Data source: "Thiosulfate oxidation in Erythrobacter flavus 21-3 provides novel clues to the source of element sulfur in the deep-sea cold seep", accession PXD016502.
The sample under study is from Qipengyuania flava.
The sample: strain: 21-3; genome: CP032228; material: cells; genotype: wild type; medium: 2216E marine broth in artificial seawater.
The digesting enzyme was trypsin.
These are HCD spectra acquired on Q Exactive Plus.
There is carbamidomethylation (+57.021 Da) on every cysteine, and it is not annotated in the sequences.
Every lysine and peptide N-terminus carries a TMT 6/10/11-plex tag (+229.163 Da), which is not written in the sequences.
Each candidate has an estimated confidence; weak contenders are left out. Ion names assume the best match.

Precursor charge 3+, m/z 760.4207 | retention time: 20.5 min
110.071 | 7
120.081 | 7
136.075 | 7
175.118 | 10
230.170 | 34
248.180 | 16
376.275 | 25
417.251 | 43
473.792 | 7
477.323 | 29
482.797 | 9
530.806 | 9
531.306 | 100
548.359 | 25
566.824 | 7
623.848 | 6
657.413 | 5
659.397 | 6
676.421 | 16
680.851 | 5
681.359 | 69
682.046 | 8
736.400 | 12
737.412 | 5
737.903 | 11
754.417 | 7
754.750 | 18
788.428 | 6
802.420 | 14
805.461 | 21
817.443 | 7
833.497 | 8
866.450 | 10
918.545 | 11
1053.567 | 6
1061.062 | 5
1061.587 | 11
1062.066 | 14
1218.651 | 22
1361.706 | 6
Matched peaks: y(1) at 376.28; y(2) at 477.32; y(3) at 548.36; y(4) at 676.42; y(5) at 805.46; y(6) at 918.55; y(9) at 1218.65; b(3) at 833.50; b(3)^2 at 417.25; b(4)^2 at 473.79; b(5)^2 at 531.31; b(6)^2 at 566.82; b(7)^2 at 623.85; b(8) at 1361.71; b(8)^2 at 681.36; b(9)^2 at 737.90; b(10)^2 at 802.42; b(11)^2 at 866.45; y(4)-NH3 at 659.40; y(5)-NH3 at 788.43; precursor-H2O^3 at 754.42; precursor-NH3^3 at 754.75; cleaved tag at 230.17
Possible identities: {"MKDLN[Deamidated]ANDIEQATK": "high"}
Formula: C89[13C]12H170N21[15N]3O32S
Calculated mass: 2278.2447 Da
Matched intensity: 78%
Bond coverage: 11 of 13
Organism: Qipengyuania flava
Measured neutral mass: 2278.240 Da